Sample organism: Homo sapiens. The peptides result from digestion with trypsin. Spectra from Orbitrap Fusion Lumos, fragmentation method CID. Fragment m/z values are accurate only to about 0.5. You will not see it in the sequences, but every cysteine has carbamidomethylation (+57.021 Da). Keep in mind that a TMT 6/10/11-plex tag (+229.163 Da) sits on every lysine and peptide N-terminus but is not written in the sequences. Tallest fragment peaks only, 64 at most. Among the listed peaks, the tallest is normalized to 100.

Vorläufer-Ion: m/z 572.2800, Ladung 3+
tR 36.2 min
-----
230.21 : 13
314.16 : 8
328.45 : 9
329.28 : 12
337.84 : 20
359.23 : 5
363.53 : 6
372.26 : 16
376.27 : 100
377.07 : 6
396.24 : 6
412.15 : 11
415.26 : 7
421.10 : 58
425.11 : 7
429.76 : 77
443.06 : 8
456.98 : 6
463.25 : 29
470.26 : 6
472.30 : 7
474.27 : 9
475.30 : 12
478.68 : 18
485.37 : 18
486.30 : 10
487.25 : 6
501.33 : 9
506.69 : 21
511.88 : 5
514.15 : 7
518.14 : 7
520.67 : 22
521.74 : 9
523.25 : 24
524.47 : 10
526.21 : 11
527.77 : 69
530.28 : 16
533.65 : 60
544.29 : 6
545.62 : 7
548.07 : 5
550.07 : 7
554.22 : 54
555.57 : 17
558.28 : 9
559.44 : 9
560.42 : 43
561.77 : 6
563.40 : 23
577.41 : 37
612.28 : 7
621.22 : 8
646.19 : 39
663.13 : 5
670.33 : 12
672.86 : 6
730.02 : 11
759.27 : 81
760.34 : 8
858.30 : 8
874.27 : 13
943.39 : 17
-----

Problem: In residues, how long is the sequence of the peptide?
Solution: Number of residues: 11.

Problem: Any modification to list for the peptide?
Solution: Yes, this peptide carries phosphorylation on S7.

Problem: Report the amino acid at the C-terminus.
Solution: Lysine, i.e. K.

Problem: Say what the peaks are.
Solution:
* 337.84 = y4^2+
* 372.26 = y5-98^2+
* 376.27 = y1
* 377.07 = y1 isotope
* 421.10 = y5^2+
* 429.76 = y6-98^2+
* 463.25 = y2
* 472.30 = b7-98^2+
* 478.68 = y6^2+
* 520.67 = b8-98^2+
* 577.41 = y3
* 621.22 = b10-98^2+
* 646.19 = b4
* 759.27 = b5
* 760.34 = b5 isotope
* 858.30 = y6-98
* 874.27 = b6
* 943.39 = b7-98

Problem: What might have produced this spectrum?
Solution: ESEALDS(+79.97)PNSK
Chance of being right: 0.99

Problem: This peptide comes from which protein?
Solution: Ataxin-1-like (ATXN1L, P0C7T5), residues 283 to 293.